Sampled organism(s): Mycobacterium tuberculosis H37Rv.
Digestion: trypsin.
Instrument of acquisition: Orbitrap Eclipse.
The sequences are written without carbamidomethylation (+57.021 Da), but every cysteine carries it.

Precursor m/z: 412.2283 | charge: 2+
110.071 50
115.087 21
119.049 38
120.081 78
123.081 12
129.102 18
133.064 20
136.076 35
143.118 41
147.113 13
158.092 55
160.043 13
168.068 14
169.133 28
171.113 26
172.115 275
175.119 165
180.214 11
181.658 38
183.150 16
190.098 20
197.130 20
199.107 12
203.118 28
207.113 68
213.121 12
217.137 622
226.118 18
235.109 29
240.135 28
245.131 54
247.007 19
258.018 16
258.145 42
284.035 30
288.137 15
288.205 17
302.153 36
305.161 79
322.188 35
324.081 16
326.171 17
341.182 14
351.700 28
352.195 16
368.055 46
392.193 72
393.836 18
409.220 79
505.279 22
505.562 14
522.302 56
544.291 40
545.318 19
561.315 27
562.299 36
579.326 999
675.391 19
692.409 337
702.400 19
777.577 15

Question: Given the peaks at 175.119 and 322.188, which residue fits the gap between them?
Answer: The spacing of 147.069 matches phenylalanine (F), whose residue mass is 147.068.

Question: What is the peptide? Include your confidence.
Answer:
* MLGLSFR (0.99)

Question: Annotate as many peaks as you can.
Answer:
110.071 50 n/a
115.087 21 n/a
119.049 38 n/a
120.081 78 immonium F
123.081 12 n/a
129.102 18 n/a
133.064 20 n/a
136.076 35 n/a
143.118 41 internal-LG-CO
147.113 13 n/a
158.092 55 y_1-NH3
160.043 13 n/a
168.068 14 n/a
169.133 28 n/a
171.113 26 internal-LG
172.115 275 n/a
175.119 165 y_1
180.214 11 n/a
181.658 38 n/a
183.150 16 n/a
190.098 20 n/a
197.130 20 n/a
199.107 12 n/a
203.118 28 n/a
207.113 68 internal-SF-CO
213.121 12 n/a
217.137 622 a_2
226.118 18 n/a
235.109 29 internal-SF
240.135 28 internal-GLS-H2O
245.131 54 b_2
247.007 19 n/a
258.018 16 n/a
258.145 42 internal-GLS
284.035 30 n/a
288.137 15 n/a
288.205 17 n/a
302.153 36 b_3
305.161 79 y_2-NH3
322.188 35 y_2
324.081 16 n/a
326.171 17 n/a
341.182 14 n/a
351.700 28 n/a
352.195 16 n/a
368.055 46 n/a
392.193 72 y_3-NH3
393.836 18 n/a
409.220 79 y_3
505.279 22 y_4-NH3
505.562 14 n/a
522.302 56 y_4
544.291 40 n/a
545.318 19 n/a
561.315 27 y_5-H2O
562.299 36 y_5-NH3
579.326 999 y_5
675.391 19 n/a
692.409 337 y_6
702.400 19 n/a
777.577 15 n/a

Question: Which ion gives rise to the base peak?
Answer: Assignment for m/z 579.326: y_5, i.e. the last 5 residues (GLSFR), charge 1+.

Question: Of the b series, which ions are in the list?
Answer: b2 and b3.

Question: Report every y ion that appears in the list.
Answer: y1, y2, y3, y4, y5 and y6.